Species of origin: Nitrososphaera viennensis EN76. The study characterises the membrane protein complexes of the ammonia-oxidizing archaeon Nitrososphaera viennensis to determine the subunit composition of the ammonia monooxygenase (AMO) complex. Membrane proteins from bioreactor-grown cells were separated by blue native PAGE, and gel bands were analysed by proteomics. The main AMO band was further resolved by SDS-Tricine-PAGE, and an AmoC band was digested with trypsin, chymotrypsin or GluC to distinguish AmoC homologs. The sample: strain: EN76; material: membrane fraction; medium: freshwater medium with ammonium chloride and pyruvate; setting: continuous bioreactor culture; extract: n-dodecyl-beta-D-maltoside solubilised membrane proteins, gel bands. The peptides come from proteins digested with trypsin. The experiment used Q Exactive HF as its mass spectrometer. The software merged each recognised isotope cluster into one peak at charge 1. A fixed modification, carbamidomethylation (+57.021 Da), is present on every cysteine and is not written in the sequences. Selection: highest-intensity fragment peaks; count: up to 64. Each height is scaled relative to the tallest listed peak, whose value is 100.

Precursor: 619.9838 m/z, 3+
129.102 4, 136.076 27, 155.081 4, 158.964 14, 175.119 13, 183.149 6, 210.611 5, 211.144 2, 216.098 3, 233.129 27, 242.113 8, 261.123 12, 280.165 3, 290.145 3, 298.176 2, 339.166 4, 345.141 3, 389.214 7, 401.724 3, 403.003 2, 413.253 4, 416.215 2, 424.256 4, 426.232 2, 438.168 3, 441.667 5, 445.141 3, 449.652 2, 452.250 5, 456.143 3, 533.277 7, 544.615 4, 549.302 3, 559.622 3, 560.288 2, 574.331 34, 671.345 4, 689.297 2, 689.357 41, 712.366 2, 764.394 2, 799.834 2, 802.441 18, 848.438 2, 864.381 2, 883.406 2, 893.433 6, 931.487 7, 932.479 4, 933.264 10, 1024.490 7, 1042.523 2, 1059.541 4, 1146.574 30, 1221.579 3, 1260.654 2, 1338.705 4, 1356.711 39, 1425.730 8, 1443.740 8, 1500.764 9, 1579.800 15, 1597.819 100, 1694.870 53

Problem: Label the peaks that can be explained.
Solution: y1 175.12; y2 290.15; y3 389.21; y5 574.33; y6 689.36; y7 802.44; y7^2+ 401.72; y8 931.49; y9 1059.54; y10 1146.57; y12 1356.71; y13 1443.74; y14 1500.76; y15 1597.82; y15^3+ 533.28; y16 1694.87; b2 261.12; b7 712.37; y6-H2O 671.35; y9-NH3 1042.52; y12-H2O 1338.71; y13-H2O 1425.73; y15-H2O 1579.80; a2 233.13; PG internal 155.08; PI-CO internal 183.15; PI internal 211.14; SQ internal 216.10; PGS internal 242.11; SPI-H2O internal 280.17; SPI internal 298.18; PPGS internal 339.17; SQE internal 345.14; PISQ internal 426.23; PGSPI internal 452.25; PPGSPI internal 549.30; imm(Y) 136.08

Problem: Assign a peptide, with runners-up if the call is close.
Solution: {"YPPGSPISQELN[Deamidated]GKVDR": 0.99}